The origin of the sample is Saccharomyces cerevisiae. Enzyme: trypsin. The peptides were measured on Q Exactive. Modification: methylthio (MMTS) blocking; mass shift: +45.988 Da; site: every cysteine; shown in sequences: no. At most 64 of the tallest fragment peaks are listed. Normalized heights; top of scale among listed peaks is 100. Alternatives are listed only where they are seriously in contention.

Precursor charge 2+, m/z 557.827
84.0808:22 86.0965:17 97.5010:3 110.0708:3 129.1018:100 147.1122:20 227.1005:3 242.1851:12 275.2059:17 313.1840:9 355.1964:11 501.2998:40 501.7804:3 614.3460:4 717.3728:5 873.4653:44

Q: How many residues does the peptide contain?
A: 10 residues in total.

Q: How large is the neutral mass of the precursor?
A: Applying (m/z − 1.00728) × 2 yields 1113.639 Da.

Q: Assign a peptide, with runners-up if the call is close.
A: LKGVTDPEKK
Match probability: 0.99
Next best: none found

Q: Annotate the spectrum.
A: 84.0808 immonium K-NH3, 86.0965 immonium L/I, 129.1018 y1-H2O+, 147.1122 y1+, 227.1005 PE internal, 242.1851 b2+, 275.2059 y2+, 355.1964 PEK internal, 501.2998 y4+, 614.3460 b6+, 717.3728 y6+, 873.4653 y8+

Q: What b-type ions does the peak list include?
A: b2 and b6.

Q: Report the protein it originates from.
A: GMP synthase [glutamine-hydrolyzing] (GUA1, P38625), residues 294 to 303.

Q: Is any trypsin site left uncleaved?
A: Yes; the enzyme missed 2, after K2 and K9.